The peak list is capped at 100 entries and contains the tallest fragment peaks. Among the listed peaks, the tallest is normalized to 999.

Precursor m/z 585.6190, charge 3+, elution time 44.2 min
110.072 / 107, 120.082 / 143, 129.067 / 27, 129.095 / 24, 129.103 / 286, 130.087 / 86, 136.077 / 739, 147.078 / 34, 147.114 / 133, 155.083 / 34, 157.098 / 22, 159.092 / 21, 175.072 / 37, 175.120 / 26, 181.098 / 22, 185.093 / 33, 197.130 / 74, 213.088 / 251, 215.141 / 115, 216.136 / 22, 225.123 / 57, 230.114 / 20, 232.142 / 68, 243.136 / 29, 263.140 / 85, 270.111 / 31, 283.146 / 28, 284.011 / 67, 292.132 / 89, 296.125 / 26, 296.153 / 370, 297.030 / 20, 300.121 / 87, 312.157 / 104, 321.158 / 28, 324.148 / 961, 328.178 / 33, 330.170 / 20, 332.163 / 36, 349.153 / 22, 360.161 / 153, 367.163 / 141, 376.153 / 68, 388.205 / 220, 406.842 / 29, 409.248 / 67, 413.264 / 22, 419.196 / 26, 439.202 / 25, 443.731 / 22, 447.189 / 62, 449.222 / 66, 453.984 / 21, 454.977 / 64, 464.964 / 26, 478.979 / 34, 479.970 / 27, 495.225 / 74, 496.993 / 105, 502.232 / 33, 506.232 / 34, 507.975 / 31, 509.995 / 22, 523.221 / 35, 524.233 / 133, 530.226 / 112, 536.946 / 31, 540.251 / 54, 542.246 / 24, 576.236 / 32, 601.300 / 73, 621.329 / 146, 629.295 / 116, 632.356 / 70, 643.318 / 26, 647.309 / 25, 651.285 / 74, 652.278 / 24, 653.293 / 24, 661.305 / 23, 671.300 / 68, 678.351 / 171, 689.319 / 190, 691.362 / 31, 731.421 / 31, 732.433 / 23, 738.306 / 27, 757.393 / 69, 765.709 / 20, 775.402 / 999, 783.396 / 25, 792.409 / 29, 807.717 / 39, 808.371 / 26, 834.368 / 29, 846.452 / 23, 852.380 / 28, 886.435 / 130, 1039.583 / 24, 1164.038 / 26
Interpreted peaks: 147.114 y1, 409.248 y3, 621.329 y5, 678.351 y6, 775.402 y7, 388.205 y7²⁺, 243.136 b2, 330.170 b3, 542.246 b5, 689.319 b6, 852.380 b7, 129.103 y1-H2O, 130.087 y1-NH3, 757.393 y7-H2O, 886.435 y8-NH3, 225.123 b2-H2O, 312.157 b3-H2O, 524.233 b5-H2O, 834.368 b7-H2O, 215.141 a2, 155.083 int. PG, 157.098 int. SP-CO, 185.093 int. SP, 213.088 int. PD, 263.140 int. YV, 270.111 int. GPD, 292.132 int. YQ, 300.121 int. SPD, 360.161 int. PDF, 367.163 int. PGPD, 376.153 int. PDY, 439.202 int. FYQ, 447.189 int. SPDF, 523.221 int. PDFY, 530.226 int. PGPDY, 629.295 int. PGPDYV, 651.285 int. PDFYQ, 120.082 imm F, 136.077 imm Y
First choice: ELSPDFYQPGPDYVK
Chance of being right: 99%
Modifications: none
Chemical formula: C82H115N17O26
Monoisotopic mass: 1753.8199 Da
Precursor error: +8.7 ppm
Intensity explained: 60%
Bonds covered: 10 of 14
Protein: Junctophilin-1 (JPH1, Q9HDC5)
Protein's organism: Homo sapiens
Measured neutral mass: 1753.835 Da
Order not shown by the fragments: E1-L2, P4-D5, P11-D12, Y13-V14

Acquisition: Sample: Homo sapiens. The peptides result from digestion with trypsin. Fragmentation by HCD.